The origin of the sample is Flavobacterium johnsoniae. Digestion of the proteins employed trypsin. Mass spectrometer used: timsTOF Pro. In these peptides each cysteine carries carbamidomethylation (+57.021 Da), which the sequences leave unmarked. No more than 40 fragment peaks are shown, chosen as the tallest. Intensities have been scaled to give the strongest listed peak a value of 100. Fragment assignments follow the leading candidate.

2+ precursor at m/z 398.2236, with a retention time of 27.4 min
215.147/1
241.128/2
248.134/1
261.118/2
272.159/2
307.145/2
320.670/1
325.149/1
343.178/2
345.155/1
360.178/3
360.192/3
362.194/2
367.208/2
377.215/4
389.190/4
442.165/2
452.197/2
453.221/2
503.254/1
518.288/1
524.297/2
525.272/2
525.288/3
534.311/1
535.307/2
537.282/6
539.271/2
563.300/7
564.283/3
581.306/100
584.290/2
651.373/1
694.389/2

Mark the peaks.
272.16 (b3), 360.19 (y3-NH3), 377.22 (y3), 563.30 (y5-H2O), 564.28 (y5-NH3), 581.31 (y5), 694.39 (y6)

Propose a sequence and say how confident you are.
1) TIGFTTR (confidence 99%)